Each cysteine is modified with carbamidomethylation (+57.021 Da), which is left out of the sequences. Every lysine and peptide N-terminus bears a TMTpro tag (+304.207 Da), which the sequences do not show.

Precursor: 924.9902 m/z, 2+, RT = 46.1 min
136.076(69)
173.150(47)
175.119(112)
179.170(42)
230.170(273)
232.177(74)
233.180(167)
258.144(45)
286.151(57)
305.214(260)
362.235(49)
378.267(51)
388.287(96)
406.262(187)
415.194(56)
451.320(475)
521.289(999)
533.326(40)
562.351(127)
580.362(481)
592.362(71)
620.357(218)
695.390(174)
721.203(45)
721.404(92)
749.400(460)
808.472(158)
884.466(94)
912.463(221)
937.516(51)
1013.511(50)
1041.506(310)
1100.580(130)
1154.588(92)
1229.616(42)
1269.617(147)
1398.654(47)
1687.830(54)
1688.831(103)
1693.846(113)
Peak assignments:
136.076 imm. Y
305.214 cleaved tag
378.267 a_1
406.262 b_1
451.320 y_1
521.289 b_2
562.351 y_2-H2O
580.362 y_2
592.362 a_3
620.357 b_3
695.390 y_3
721.404 a_4
749.400 b_4
808.472 y_4
884.466 a_5
912.463 b_5
937.516 y_5
1013.511 a_6
1041.506 b_6
1100.580 y_6
1154.588 b_7
1229.616 y_7
1269.617 b_8
1398.654 b_9
Possible identities:
  TDVEYELDEK, probability 0.99
Modifications: only the fixed ones
Monoisotopic mass: 1847.9650 Da
Mass error: +0.5 ppm
Intensity explained: 78%
Bonds covered: 9 of 9
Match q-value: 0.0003
Species: Rattus norvegicus
Precursor neutral mass: 1847.966 Da
Order not fixed by the main ion series: none

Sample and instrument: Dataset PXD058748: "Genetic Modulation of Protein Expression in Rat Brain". The sample originates from Rattus norvegicus. The sample: material: whole brain. Proteins were cut into peptides with trypsin. Recorded with HCD fragmentation (instrument: Orbitrap Fusion).